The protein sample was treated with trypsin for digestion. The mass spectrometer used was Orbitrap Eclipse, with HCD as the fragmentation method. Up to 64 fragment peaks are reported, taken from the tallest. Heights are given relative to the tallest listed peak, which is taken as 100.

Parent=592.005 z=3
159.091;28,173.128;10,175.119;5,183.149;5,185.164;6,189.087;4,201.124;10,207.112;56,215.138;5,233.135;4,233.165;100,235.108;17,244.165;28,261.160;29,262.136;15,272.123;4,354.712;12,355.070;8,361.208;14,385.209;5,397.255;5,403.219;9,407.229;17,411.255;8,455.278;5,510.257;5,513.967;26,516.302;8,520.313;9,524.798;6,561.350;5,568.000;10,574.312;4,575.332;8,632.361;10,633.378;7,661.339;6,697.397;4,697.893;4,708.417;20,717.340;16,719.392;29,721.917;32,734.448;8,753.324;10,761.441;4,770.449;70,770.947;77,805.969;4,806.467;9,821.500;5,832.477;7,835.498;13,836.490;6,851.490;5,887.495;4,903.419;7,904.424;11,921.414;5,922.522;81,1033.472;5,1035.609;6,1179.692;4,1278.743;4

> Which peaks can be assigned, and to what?
a2 (207.11); b2 (235.11); y2 (262.14); y3 (361.21); y14³⁺ (513.97); int. PPRPI (561.35); y6 (632.36); int. PPRPIF (708.42); y7 (719.39); y13²⁺ (721.92); y14-H2O²⁺ (761.44); y14²⁺ (770.45); y14²⁺ M+1 (770.95); y15²⁺ (805.97); y8 (832.48); precursor²⁺ (887.50)

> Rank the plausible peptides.
1) YAPPRPIFISGTIVDK (good, 90%)
Further peaks fit a co-eluting peptide: FLSTTIIYPK/2 at m/z 591.84, with y2 (244.17); b2 (261.16); y3 (407.23); y4 (520.31); y6 (734.45); y8 (922.52); y9 (1035.61)